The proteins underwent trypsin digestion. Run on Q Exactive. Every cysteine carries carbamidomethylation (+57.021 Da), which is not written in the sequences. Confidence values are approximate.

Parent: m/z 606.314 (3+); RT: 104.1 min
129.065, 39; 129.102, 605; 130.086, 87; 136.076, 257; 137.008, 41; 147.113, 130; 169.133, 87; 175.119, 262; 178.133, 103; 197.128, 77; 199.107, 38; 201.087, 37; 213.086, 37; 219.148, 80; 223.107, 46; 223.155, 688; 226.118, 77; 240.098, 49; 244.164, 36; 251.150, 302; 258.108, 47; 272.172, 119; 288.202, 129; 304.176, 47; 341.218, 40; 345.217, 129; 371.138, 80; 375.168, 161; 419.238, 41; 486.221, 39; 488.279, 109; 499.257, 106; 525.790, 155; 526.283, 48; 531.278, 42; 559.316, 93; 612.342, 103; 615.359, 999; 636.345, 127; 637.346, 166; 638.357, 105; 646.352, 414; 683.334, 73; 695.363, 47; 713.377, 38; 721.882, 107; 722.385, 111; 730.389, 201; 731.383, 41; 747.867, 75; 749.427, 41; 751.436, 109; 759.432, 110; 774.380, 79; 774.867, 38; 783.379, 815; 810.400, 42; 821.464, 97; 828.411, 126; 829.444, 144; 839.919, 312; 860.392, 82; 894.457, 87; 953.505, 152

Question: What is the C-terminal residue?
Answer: Arginine, R.

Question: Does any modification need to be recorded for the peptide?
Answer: No, nothing to report.

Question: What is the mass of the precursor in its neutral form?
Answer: The expression (m/z − 1.00728) × 3 evaluates to 1815.920 Da.

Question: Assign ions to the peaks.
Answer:
615.359	y(5)
175.119	y(1)
730.389	y(6)
375.168	b(3)
829.444	y(7)
272.172	y(2)
722.385	y(13)^2+ isotope
721.882	y(13)^2+
419.238	y(3)
486.221	b(9)-NH3^2+
713.377	y(13)-NH3^2+

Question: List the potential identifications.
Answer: KMDPVSSDKVDPVFPR
Certainty: 0.99

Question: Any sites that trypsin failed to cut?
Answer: Cleavage did not occur after K1 and K9; the total is 2.